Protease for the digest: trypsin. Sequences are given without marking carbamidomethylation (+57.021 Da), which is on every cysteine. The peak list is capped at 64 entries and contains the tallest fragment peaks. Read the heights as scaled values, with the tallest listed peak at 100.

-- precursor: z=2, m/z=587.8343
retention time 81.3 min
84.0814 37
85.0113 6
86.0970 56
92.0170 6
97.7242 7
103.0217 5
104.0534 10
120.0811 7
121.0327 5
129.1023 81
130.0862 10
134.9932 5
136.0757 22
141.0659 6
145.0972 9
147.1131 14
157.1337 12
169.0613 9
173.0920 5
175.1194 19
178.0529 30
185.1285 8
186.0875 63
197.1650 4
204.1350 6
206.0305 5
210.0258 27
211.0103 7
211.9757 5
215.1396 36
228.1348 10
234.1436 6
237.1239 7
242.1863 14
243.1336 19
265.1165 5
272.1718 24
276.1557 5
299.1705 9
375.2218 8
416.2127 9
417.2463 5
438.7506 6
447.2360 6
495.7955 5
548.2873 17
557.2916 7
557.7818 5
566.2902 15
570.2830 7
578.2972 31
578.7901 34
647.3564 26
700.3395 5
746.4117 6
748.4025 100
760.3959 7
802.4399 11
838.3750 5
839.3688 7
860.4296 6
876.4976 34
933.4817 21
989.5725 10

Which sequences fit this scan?
ANLKTVMIER
Chance of being right: 0.99
Alternative assignments: none in contention

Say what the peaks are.
y1 = 175.1194, y3 = 417.2463, y4 = 548.2873, y5 = 647.3564, y6 = 748.4025, y7 = 876.4976, y7++ = 438.7506, y8 = 989.5725, b2 = 186.0875, b3 = 299.1705, b2-NH3 = 169.0613, immonium K-NH3 = 84.0814, immonium L/I = 86.0970, immonium M = 104.0534

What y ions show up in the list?
y1, y3, y4, y5, y6, y7 and y8.

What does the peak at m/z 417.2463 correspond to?
The peak at m/z 417.2463 belongs to y3, i.e. the last 3 residues (IER), charge 1+.

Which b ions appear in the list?
b2 and b3.

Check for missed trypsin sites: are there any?
The chain stayed uncut after K4, which makes 1.